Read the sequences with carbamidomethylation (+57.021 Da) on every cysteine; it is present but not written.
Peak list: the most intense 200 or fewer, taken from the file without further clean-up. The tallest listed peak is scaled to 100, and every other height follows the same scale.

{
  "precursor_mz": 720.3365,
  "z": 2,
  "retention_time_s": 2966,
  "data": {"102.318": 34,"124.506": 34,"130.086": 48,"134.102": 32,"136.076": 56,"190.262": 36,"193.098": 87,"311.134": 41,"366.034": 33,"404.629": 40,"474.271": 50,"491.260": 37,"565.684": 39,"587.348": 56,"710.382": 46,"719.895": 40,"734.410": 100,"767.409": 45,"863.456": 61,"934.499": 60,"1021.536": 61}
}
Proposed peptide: EDSSSAEFLEK[Acetyl]R
Confidence in the match: 99%
Modifications: acetylation on K11; Chemical formula: C60H94N16O25; Calculated monoisotopic mass: 1438.6576 Da; Share of listed intensity explained: 37%; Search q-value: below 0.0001; Protein: Sorting nexin-1 (SNX1, Q13596); Species: Homo sapiens; Measured neutral mass: 1438.658 Da; Residues the ladder does not order: E1-S4, E10-R12
Fragment assignments: 474.27 is y3; 587.35 is y4; 734.41 is y5; 863.46 is y6; 934.50 is y7; 1021.54 is y8

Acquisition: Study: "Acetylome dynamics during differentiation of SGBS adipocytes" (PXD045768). The sample under study is from Homo sapiens. Protease for the digest: trypsin. The instrument used was Q Exactive HF.